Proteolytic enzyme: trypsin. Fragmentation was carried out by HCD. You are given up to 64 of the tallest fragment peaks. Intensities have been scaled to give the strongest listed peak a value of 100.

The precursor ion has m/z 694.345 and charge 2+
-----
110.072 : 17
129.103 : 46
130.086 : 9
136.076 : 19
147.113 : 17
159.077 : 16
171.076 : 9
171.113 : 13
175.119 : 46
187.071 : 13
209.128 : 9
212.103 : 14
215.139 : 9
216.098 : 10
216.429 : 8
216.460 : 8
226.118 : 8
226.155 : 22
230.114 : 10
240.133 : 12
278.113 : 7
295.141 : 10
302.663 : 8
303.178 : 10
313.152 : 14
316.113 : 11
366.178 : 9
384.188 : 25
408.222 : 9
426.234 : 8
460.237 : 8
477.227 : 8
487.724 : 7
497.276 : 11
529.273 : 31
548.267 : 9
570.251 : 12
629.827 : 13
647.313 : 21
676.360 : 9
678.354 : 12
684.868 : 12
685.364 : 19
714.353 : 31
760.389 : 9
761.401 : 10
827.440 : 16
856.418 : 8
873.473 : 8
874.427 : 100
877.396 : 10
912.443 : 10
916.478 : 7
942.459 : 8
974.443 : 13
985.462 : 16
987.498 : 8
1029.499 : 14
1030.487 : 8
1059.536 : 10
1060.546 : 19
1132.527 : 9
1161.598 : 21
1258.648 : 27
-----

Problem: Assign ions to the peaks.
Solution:
ion	m/z
b(2)+	171.11
y(1)+	175.12
b(3)-H2O+	240.13
y(2)+	303.18
y(4)+	529.27
y(6)+	714.35
y(7)+	827.44
y(8)+	942.46
y(9)+	1029.50

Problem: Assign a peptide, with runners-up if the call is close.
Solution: LGSTSDLGQPEQR [0.99]